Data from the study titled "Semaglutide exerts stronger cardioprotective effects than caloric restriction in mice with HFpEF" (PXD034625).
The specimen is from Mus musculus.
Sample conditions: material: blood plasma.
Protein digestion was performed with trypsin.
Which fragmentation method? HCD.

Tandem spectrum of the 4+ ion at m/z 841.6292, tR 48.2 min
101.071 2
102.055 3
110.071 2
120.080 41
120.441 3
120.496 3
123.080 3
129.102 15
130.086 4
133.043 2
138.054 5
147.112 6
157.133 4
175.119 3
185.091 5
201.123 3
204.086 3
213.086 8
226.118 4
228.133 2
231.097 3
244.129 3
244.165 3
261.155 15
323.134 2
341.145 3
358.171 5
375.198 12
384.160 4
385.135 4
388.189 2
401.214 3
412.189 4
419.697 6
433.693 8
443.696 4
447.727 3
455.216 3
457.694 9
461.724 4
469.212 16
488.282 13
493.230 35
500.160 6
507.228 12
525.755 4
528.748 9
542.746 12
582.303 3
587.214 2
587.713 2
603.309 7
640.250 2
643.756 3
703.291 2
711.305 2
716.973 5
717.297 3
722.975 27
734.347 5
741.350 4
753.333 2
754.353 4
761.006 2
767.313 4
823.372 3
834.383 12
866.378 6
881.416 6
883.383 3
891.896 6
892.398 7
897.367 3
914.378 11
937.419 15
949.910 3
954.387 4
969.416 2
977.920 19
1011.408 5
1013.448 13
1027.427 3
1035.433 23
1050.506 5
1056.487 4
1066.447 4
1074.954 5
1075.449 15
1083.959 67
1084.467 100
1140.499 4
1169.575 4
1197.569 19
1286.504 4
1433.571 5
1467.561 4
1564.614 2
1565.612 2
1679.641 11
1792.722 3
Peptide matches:
- FPSLHGDC(+57.02)VALPN(+0.98)GDDGEC(+57.02)RGNLFMDINNK: 0.98
Mods: carbamidomethylation on C8, deamidation on N13 and carbamidomethylation on C19
Bond coverage: 18 of 29
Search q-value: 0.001
Protein match: Kininogen-1 (Kng1, O08677)
Order taken from the database: F1-H5, G6-D7, G14-D15, G17-E18, C19-L23
Annotated peaks: 102.06 is imm. E | 110.07 is imm. H | 120.08 is imm. F | 129.10 is y1-H2O | 130.09 is y1-NH3 | 133.04 is imm. C(cam) | 147.11 is y1 | 185.09 is int. PS | 201.12 is int. SL | 213.09 is int. PN(+0.98) | 228.13 is int. NL | 244.13 is y2-NH3 | 261.16 is y2 | 358.17 is y3-NH3 | 375.20 is y3 | 385.14 is int. PN(+0.98)GD | 457.69 is b8(2+) | 488.28 is y4 | 500.16 is int. PN(+0.98)GDD | 507.23 is b9(2+) | 542.75 is b10(2+) | 582.30 is b5 | 603.31 is y5 | 722.98 is y19(3+) | 734.35 is y6 | 741.35 is y12(2+) | 754.35 is b7 | 834.38 is y14(2+) | 881.42 is y7 | 883.38 is y15-NH3(2+) | 891.90 is y15(2+) | 892.40 is y15(2+) isotope | 914.38 is b8 | 977.92 is y17(2+) | 1013.45 is b9 | 1035.43 is y18(2+) | 1074.95 is y19-H2O(2+) | 1075.45 is y19-NH3(2+) | 1083.96 is y19(2+) | 1084.47 is y19(2+) isotope | 1140.50 is y20(2+) | 1169.58 is a11 | 1197.57 is b11